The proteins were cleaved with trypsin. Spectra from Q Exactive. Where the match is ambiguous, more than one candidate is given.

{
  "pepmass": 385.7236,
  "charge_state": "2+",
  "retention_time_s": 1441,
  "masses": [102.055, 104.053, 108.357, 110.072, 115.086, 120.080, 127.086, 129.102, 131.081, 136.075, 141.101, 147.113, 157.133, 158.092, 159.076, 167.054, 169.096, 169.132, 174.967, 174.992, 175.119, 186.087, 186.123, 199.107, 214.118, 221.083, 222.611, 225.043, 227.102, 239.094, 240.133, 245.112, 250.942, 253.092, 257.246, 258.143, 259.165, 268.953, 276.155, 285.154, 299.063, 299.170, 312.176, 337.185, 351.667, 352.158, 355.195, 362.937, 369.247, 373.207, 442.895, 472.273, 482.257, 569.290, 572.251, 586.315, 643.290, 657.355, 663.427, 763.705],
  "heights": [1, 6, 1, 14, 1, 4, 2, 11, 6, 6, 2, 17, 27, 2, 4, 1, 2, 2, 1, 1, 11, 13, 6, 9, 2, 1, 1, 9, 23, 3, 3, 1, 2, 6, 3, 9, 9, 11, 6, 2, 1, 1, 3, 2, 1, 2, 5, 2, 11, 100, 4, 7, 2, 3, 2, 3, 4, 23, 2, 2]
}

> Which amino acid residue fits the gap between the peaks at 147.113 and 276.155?
The peaks are 129.042 apart, matching glutamate (E) with residue mass 129.043.

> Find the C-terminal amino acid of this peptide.
Lysine, written K.

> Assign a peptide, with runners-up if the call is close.
LANVPEK, 99%

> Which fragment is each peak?
147.113 -> y1, 276.155 -> y2, 373.207 -> y3, 472.273 -> y4, 586.315 -> y5, 657.355 -> y6, 299.170 -> b3, 129.102 -> y1-H2O, 258.143 -> y2-H2O, 355.195 -> y3-H2O, 569.290 -> y5-NH3, 157.133 -> a2, 158.092 -> internal AN-CO, 186.087 -> internal AN, 186.123 -> internal NV-CO, 199.107 -> internal PE-CO, 214.118 -> internal NV, 227.102 -> internal PE, 285.154 -> internal ANV, 102.055 -> imm(E)

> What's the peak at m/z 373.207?
m/z 373.207 corresponds to y3, i.e. the last 3 residues (PEK), charge 1+.

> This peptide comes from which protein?
Sec translocon accessory complex subunit YajC (HMPREF9195_00362, A0AA87NVK5, Treponema medium), residues 106 to 112.

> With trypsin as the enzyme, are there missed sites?
Missed sites: 0.

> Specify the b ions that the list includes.
b3.